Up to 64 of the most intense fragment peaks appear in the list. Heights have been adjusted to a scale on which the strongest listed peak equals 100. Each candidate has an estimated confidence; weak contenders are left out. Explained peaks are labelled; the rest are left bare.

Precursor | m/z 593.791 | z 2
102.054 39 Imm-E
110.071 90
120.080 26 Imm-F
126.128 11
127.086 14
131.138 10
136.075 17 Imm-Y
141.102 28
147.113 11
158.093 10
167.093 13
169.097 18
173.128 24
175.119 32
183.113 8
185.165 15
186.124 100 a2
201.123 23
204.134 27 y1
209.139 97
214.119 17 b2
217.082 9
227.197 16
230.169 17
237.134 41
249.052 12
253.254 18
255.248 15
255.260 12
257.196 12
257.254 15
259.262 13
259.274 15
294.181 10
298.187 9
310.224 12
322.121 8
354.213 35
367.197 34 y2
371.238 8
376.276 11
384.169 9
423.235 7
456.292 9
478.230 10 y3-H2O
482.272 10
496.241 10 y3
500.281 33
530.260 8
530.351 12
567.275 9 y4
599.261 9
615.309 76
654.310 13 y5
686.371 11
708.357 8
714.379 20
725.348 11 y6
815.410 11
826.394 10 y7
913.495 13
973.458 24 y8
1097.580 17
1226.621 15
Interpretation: NVFTASAEYK[Carbamidomethyl] (0.75)
Neutral mass: 1185.567 Da

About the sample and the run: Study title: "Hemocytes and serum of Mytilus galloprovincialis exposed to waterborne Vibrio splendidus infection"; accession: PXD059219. The sample material stems from Mytilus galloprovincialis. Proteolytic enzyme: trypsin. The instrument was LTQ Orbitrap Elite.